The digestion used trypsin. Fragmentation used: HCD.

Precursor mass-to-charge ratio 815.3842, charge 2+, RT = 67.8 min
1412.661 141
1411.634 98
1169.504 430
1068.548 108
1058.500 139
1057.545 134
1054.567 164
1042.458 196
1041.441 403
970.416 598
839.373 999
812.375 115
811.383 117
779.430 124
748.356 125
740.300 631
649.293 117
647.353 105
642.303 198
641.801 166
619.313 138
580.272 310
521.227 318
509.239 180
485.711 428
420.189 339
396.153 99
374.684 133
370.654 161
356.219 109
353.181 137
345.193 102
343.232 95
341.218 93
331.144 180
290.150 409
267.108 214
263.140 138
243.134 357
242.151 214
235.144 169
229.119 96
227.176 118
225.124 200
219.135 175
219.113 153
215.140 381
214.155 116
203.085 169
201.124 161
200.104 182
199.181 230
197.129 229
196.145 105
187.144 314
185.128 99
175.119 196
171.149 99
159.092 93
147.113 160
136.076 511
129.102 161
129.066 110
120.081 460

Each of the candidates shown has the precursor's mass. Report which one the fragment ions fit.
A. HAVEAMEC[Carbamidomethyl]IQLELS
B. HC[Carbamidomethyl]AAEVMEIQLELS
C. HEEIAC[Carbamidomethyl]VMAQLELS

HEEIAC[Carbamidomethyl]VMAQLELS (C).

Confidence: 99%
Peak identities:
- y2-H2O, 201.124
- y2, 219.135
- b2, 267.108
- int. AC[Carbamidomethyl]V, 331.144
- int. LEL, 356.219
- b3, 396.153
- b7(2+), 420.189
- b8(2+), 485.711
- b4, 509.239
- b9(2+), 521.227
- b5, 580.272
- b11(2+), 641.801
- b11(2+) isotope, 642.303
- b6, 740.300
- b7, 839.373
- b8, 970.416
- b9, 1041.441
- b10, 1169.504
- b12, 1411.634